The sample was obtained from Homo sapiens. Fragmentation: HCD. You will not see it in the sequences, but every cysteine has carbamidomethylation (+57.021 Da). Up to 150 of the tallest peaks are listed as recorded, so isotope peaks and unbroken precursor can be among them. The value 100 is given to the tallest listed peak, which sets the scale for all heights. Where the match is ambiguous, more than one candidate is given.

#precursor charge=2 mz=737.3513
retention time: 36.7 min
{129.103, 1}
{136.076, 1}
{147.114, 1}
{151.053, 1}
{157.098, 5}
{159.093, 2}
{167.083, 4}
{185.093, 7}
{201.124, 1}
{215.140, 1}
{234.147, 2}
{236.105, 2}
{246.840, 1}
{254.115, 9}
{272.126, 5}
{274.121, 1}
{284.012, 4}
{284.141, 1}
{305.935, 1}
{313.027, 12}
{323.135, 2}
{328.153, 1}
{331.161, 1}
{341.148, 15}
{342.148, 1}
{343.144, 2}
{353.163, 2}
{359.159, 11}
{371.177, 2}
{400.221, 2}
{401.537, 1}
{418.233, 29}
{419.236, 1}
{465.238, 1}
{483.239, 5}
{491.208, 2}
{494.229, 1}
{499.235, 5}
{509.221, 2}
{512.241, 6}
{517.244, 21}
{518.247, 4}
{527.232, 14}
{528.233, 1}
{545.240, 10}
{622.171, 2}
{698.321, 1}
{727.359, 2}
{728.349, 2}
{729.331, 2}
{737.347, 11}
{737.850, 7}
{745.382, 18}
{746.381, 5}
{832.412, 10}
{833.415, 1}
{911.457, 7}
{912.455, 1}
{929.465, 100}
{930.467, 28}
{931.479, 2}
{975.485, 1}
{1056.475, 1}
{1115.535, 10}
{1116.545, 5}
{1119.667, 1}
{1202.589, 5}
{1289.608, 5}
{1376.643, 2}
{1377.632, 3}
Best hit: PSSSWPSPTEPSSK - 99%
Modified residues: none
Chemical formula: C64H96N16O24
Calculated monoisotopic mass: 1472.6783 Da
Error: +6.6 ppm
Matched intensity: 84%
Neutral mass: 1472.688 Da
Order not fixed by the main ion series: P8-E10, P11-S12
Peak annotations: y_1 at 147.114 | y_2 at 234.147 | y_4 at 418.233 | y_7 at 745.382 | y_8 at 832.412 | y_9 at 929.465 | y_9++ at 465.238 | y_10 at 1115.535 | y_11 at 1202.589 | y_12 at 1289.608 | y_13 at 1376.643 | b_2 at 185.093 | b_3 at 272.126 | b_4 at 359.159 | b_5 at 545.240 | b_7 at 729.331 | b_10 at 1056.475 | y_1-H2O at 129.103 | y_4-H2O at 400.221 | y_7-H2O at 727.359 | y_9-H2O at 911.457 | b_2-H2O at 167.083 | b_3-H2O at 254.115 | b_4-H2O at 341.148 | b_5-H2O at 527.232 | a_2 at 157.098 | a_4 at 331.161 | a_5 at 517.244 | precursor-H2O++ at 728.349 | int(SW) at 274.121 | int(WP) at 284.141 | int(PTE) at 328.153 | int(SWP-H2O) at 353.163 | int(SWP) at 371.177 | int(PSPTE) at 512.241 | imm(W) at 159.093 | b_4-H2O M+1 at 342.148 | y_4 M+1 at 419.236 | a_5 M+1 at 518.247 | b_5-H2O M+1 at 528.233 | y_7 M+1 at 746.381 | y_8 M+1 at 833.415 | y_9-H2O M+1 at 912.455 | y_9 M+1 at 930.467 | y_9 M+2 at 931.479 | y_10 M+1 at 1116.545